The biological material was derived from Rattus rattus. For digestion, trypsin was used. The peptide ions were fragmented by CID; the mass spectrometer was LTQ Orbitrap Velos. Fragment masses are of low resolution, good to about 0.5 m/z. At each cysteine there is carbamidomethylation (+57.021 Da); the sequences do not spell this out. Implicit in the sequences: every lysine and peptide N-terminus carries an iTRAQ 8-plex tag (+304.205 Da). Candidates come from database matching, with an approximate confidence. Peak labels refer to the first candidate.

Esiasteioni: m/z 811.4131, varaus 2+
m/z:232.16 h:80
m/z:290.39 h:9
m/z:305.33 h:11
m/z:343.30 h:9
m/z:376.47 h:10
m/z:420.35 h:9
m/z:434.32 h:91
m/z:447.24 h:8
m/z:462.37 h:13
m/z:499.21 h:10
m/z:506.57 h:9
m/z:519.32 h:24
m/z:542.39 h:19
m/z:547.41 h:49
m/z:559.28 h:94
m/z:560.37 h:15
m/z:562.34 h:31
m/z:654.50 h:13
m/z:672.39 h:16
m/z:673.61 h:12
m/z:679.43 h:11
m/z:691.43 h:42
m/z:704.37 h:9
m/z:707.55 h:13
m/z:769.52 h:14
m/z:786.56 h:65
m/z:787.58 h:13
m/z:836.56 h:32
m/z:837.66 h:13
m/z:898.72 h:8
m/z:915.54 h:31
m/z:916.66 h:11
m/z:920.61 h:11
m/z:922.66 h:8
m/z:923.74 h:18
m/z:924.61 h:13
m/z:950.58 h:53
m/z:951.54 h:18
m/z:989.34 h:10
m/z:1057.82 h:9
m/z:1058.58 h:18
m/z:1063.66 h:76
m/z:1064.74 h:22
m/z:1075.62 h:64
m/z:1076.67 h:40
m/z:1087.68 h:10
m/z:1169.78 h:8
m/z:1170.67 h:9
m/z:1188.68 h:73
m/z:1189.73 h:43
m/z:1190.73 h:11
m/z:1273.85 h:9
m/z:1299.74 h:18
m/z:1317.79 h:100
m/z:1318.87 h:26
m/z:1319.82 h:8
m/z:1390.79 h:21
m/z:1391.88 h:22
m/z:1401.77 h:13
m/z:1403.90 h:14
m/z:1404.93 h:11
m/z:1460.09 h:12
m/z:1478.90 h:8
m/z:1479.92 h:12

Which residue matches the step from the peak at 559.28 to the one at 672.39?
That is a gap of 113.11, so it matches leucine or isoleucine (L/I) (residue mass 113.08).

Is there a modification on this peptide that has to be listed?
No, none to report.

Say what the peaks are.
y(2) (232.16); y(3)-H2O (343.30); b(1) (434.32); y(4) (462.37); a(2) (519.32); y(5)-NH3 (542.39); b(2) (547.41); y(5) (559.28); y(5) iso1 (560.37); y(6)-H2O (654.50); y(6) (672.39); a(3) (679.43); b(3) (707.55); y(7)-NH3 (769.52); y(7) (786.56); y(7) iso1 (787.58); b(4) (836.56); b(4) iso1 (837.66); y(8) (915.54); y(8) iso1 (916.66); b(5) (950.58); b(5) iso1 (951.54); y(9)-NH3 (1058.58); b(6) (1063.66); b(6) iso1 (1064.74); y(9) (1075.62); y(9) iso1 (1076.67); y(10)-H2O (1170.67); y(10) (1188.68); y(10) iso1 (1189.73); b(9) (1390.79); b(9) iso1 (1391.88)

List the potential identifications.
ELCENLPTEGR (confidence 99%)

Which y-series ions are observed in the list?
y2, y4, y5, y6, y7, y8, y9 and y10.

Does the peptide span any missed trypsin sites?
No site was missed.

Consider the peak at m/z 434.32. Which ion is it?
Assignment for m/z 434.32: b(1), i.e. the first residue (E), charge 1+.

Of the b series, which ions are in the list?
b1, b2, b3, b4, b5, b6 and b9.